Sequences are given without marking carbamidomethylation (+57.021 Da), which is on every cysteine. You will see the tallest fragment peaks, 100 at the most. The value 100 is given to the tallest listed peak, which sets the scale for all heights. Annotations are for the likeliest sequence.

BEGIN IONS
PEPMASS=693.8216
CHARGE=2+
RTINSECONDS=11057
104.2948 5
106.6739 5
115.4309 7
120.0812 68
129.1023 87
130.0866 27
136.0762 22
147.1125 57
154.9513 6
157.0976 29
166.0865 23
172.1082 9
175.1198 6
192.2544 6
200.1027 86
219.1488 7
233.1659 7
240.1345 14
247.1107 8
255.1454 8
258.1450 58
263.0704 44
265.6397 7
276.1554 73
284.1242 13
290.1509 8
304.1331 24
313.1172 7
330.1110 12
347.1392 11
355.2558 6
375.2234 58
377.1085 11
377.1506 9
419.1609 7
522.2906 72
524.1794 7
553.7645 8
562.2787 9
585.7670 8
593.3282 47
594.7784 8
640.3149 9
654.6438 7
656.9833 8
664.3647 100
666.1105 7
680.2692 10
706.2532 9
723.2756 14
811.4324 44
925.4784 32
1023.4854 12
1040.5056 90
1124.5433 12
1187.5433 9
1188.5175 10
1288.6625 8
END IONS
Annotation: 147.1125 (y1), 276.1554 (y2), 375.2234 (y3), 522.2906 (y4), 593.3282 (y5), 664.3647 (y6), 811.4324 (y7), 925.4784 (y8), 1040.5056 (y9), 1187.5433 (y10), 200.1027 (b2), 347.1392 (b3), 723.2756 (b6), 129.1023 (y1-H2O), 130.0866 (y1-NH3), 258.1450 (y2-H2O), 1023.4854 (y9-NH3), 706.2532 (b6-NH3), 172.1082 (a2), 247.1107 (int. VM(+15.99)), 263.0704 (int. M(+15.99)D), 290.1509 (int. FAA), 524.1794 (int. M(+15.99)DNF), 120.0812 (imm(F))
Plausible peptides:
1) (+43.01)-GVM(+15.99)DNFAAFVEK, 80%
2) another sequence or form, 20%

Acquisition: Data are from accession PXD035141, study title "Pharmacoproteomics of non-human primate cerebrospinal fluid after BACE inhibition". Sampled organism(s): Macaca mulatta. Sample conditions: material: cerebrospinal fluid. Peptides were produced with trypsin as the protease. Spectra were acquired by HCD fragmentation; the instrument was Q Exactive.